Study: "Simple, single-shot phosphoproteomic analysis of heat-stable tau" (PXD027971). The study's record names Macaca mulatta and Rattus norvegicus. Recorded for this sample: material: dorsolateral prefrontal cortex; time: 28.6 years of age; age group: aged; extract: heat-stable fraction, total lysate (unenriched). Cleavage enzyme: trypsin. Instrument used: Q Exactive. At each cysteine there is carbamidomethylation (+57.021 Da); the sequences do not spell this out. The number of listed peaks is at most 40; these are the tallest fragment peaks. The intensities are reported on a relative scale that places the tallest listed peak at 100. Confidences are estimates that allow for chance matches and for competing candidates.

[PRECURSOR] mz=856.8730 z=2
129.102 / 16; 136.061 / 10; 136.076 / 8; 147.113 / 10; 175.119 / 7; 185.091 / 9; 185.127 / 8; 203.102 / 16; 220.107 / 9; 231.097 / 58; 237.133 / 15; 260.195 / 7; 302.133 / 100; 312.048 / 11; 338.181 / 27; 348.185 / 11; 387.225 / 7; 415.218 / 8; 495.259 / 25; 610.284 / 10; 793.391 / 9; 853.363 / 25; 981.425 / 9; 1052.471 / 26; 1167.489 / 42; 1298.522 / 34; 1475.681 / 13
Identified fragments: 147.11: y1 +K, 348.19: y3 +NS, 495.26: y4 +F, 610.28: y5 +D, 853.36: y7 +NE, 981.43: y8 +Q, 1052.47: y9 +A, 1167.49: y10 +D, 1298.52: y11 +M, 231.10: b2 +TE, 302.13: b3 +A, 415.22: b4 +L, 129.10: y1-H2O, 203.10: a2, 387.23: a4, 185.13: internal AL
Leading candidate: TEALMDAQNEDFNSK
Certainty: 0.99
PTMs: none; Molecular formula: C70H109N19O29S; Calculated monoisotopic mass: 1711.7359 Da; Cleavages seen: 11 of 14; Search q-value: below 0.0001; Protein: Laminin subunit beta-2 (LAMB2, I0FRM8); Location: 1368-1382; Species: Macaca mulatta; Residues whose order the peaks leave open: T1-E2, N9-E10, N13-S14